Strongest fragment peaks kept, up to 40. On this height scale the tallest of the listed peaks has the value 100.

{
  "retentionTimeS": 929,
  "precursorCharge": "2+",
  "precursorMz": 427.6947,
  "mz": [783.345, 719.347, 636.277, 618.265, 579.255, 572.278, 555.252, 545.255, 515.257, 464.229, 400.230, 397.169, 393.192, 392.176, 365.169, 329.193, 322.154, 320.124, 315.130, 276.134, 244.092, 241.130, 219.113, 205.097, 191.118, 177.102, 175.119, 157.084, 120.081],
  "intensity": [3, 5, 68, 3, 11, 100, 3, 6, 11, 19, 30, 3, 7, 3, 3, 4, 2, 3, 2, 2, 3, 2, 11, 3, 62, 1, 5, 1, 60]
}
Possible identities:
- AFGDAAM(ox)R (confidence 99%)
Mods: oxidation on M7
Backbone bonds with an ion: 7 of 7
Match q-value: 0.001
Source protein: FAD/FMN dependent oxidoreductase (SS50377_16942, V6LG63)
Neutral mass: 853.375 Da
What each peak is: y6-CH4SO = 572.278, y6 = 636.277, a2 = 191.118, imm(F) = 120.081, y4-CH4SO = 400.230, y4 = 464.229, y5-CH4SO = 515.257, y5 = 579.255, b2 = 219.113, y3 = 393.192, y1 = 175.119, y7-CH4SO = 719.347, y3-CH4SO = 329.193, y7++ = 392.176, int(FGD) = 320.124, y7 = 783.345, int(GDA) = 244.092, y6-H2O = 618.265, int(FG) = 205.097, b3 = 276.134, y2 = 322.154, int(GDAA) = 315.130, int(FG-CO) = 177.102

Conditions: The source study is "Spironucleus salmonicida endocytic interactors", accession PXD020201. Sample organism: Spironucleus salmonicida. The study looks at the endocytic system of Giardia lamblia and related metamonads, including clathrin heavy chain (CHC) and light chain across lineages. For Spironucleus salmonicida, HA-tagged CHC interactors were identified by native (non-cross-linked) co-immunoprecipitation, with co-IPs from non-transgenic wild-type parasites as controls. Peptides were produced with trypsin as the protease. Spectra from Orbitrap Fusion Lumos.